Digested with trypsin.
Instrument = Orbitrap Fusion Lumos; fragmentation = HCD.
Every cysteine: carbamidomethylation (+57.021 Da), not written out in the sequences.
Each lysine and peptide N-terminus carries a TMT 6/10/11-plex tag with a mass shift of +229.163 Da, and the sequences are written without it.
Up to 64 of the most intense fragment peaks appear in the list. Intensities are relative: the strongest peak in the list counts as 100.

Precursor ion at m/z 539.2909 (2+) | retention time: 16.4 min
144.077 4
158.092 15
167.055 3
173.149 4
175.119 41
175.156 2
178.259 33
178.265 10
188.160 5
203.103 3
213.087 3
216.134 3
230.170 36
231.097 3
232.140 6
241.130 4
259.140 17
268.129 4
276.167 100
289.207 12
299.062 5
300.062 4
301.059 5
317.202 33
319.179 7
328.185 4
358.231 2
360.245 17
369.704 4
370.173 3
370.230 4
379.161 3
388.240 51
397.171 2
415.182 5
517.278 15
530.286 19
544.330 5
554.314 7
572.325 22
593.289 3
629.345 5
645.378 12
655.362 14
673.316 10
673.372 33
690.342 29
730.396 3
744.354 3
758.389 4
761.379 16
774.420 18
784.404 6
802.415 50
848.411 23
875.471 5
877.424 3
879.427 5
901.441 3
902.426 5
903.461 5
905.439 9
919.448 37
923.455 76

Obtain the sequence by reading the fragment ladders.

The precursor ion at m/z 539.2909 carries charge 2+, so its neutral mass is 1076.567 Da.

y fragments, read from the C-terminus, starting with one water and one proton (19.018):
y1 175.119: +156.101 = R
y2 276.167: +101.048 = T
y(n) 593.289: +317.122 = a gap that fits M + W (order open)
y(n) 690.342: +97.053 = P
y(n) 761.379: +71.037 = A
Last y ion to MH+: 316.20 = S with the terminal +229.16

b series, N-terminal residue first, counted from a proton (1.007):
b1 317.202: +316.195 = S with the terminal +229.16
b2 388.240: +71.038 = A
b4 572.325: +184.085 = a gap that fits P + S (order open)
b5 673.372: +101.047 = T
b6 802.415: +129.043 = E
b7 903.461: +101.046 = T
Interval from the last b ion to the full peptide (MH+ less H2O): 156.10 = R

Given the precursor mass, the b ion at 572.325 and the y ion at 593.289 break bonds that are 87.03 apart: S

The matched peptide reads SAPSTETR and has a calculated mass of 1076.566 Da.

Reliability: 99%
Interpreted peaks: 158.09 y1-NH3 | 175.12 y1 | 203.10 internal TE-CO | 213.09 internal TE-H2O | 230.17 tag ion | 231.10 internal TE | 259.14 y2-NH3 | 276.17 y2 | 289.21 a1 | 317.20 b1 | 360.25 a2 | 370.23 b2-H2O | 388.24 b2 | 415.18 internal PSTE | 530.29 parent-H2O²⁺ | 544.33 a4 | 554.31 b4-H2O | 572.33 b4 | 593.29 y5 | 645.38 a5 | 655.36 b5-H2O | 673.32 y6-NH3 | 673.37 b5 | 690.34 y6 | 744.35 y7-NH3 | 761.38 y7 | 774.42 a6 | 784.40 b6-H2O | 802.42 b6 | 875.47 a7 | 903.46 b7